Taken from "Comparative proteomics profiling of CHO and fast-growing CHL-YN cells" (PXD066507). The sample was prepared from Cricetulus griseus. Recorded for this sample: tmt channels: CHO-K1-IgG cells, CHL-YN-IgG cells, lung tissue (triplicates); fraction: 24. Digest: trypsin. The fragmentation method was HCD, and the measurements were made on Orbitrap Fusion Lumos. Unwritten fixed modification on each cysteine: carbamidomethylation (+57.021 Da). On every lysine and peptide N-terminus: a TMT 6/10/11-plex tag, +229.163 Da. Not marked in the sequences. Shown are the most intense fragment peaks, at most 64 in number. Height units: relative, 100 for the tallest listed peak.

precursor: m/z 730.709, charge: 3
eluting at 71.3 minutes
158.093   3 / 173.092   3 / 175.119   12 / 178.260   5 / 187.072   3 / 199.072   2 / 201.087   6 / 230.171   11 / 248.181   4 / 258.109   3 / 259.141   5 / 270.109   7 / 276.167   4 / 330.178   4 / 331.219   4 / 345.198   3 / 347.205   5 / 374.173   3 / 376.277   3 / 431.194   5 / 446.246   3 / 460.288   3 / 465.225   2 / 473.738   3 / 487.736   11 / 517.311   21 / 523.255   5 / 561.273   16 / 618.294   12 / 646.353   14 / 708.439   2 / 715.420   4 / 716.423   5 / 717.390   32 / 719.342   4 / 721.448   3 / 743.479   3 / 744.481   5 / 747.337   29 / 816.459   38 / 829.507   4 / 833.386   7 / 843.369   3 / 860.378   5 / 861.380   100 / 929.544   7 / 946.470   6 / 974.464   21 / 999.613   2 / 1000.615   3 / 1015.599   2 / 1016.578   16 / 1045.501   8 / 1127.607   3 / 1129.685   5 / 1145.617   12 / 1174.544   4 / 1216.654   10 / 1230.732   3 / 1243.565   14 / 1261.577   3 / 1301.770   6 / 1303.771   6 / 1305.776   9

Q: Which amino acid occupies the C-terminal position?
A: That is arginine (R).

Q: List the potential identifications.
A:
- DTN(+0.98)GENIAESLVAEGLATR [very strong]

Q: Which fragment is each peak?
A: 158.093 is y1-NH3 | 173.092 is internal AT | 175.119 is y1 | 187.072 is internal GE | 201.087 is internal AE | 230.171 is tag ion | 258.109 is internal AEG | 259.141 is y2-NH3 | 276.167 is y2 | 330.178 is y3-NH3 | 345.198 is b1 | 347.205 is y3 | 446.246 is b2 | 460.288 is y4 | 517.311 is y5 | 561.273 is b3 | 618.294 is b4 | 646.353 is y6 | 717.390 is y7 | 719.342 is a5 | 747.337 is b5 | 816.459 is y8 | 833.386 is a6 | 843.369 is b6-H2O | 861.380 is b6 | 929.544 is y9 | 946.470 is a7 | 974.464 is b7 | 1016.578 is y10 | 1045.501 is b8 | 1127.607 is y11-H2O | 1145.617 is y11 | 1174.544 is b9 | 1216.654 is y12 | 1243.565 is b10-H2O | 1261.577 is b10

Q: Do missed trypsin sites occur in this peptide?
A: No missed cleavages.

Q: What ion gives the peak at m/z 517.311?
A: m/z 517.311 is assigned as y5, that is, the last 5 residues (GLATR), charge 1+.

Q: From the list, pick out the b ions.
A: b1, b2, b3, b4, b5, b6, b7, b8, b9 and b10.